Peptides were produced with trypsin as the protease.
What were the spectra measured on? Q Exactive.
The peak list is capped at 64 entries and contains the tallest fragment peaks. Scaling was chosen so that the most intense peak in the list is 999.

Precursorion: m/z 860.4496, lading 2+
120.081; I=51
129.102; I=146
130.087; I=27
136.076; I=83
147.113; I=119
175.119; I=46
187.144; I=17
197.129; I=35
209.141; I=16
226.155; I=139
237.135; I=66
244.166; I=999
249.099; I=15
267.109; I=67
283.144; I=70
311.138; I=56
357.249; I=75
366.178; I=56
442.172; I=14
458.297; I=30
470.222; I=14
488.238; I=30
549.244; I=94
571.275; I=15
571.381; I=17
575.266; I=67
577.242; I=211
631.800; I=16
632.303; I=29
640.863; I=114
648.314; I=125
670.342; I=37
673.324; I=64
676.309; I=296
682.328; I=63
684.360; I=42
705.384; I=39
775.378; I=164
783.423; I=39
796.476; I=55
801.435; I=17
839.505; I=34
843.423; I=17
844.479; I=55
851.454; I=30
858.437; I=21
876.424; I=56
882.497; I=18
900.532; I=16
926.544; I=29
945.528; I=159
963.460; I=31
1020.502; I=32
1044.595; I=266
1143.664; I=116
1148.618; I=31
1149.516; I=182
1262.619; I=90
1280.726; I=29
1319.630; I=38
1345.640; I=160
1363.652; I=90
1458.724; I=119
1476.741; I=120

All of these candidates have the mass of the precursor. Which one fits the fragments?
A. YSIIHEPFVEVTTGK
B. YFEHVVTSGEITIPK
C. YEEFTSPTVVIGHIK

Answer: B

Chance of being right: 99%
Peak annotations:
* 244.166 = y2
* 676.309 = b5
* 1044.595 = y10
* 577.242 = b4
* 1149.516 = b10
* 775.378 = b6
* 1345.640 = b12-H2O
* 945.528 = y9
* 129.102 = y1-H2O
* 226.155 = y2-H2O
* 648.314 = a5
* 1476.741 = b13
* 1458.724 = b13-H2O
* 147.113 = y1
* 1143.664 = y11
* 640.863 = y12^2+
* 549.244 = a4
* 1363.652 = b12
* 1262.619 = b11
* 136.076 = imm. Y
* 357.249 = y3
* 283.144 = a2
* 267.109 = internal-EH
* 575.266 = b10^2+
* 237.135 = internal-HV
* 673.324 = b12-H2O^2+
* 682.328 = b12^2+
* 876.424 = b7
* 366.178 = internal-EHV
* 311.138 = b2
* 844.479 = y8
* 120.081 = imm. F
* 705.384 = y13^2+
* 963.460 = b8
* 458.297 = y4
* 851.454 = prec-H2O^2+
* 1280.726 = y12
* 130.087 = y1-NH3
* 571.381 = y5
* 631.800 = b11^2+
* 209.141 = internal-HV-CO
* 249.099 = internal-EH-H2O